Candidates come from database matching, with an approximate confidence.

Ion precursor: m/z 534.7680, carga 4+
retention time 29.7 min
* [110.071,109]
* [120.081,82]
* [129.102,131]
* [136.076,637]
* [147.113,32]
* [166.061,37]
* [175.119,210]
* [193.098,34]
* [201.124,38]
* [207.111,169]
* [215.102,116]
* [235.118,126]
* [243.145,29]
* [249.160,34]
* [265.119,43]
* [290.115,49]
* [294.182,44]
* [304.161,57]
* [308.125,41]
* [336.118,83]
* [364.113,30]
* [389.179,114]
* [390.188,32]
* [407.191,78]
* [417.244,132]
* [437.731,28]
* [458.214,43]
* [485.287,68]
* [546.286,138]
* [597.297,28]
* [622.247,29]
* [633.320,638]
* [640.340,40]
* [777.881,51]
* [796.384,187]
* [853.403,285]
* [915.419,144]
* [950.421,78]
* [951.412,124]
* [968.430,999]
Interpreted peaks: 147.113 (y1 +K); 294.182 (y2 +F); 915.419 (y7); 458.214 (y7 2+); 777.881 (y13 2+); 129.102 (y1-H2O); 207.111 (a2); 622.247 (int PEEHE); 110.071 (imm H); 120.081 (imm F); 136.076 (imm Y)
Peptide: AYIPHSLSSHKPEEHEFK
Assignment confidence: 60%
Runners-up: none found
Observed mass: 2135.043 Da

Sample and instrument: Biological source: Arabidopsis thaliana. Immunoprecipitated proteins on beads denatured in GdmCl, filter-aided trypsin digestion, C18 StageTip desalting; nanoLC C18 90 min gradient, Orbitrap data-dependent top-20 HCD MS/MS. Proteins were proteolysed with trypsin. The fragmentation method was HCD, and the measurements were made on Q Exactive HF-X.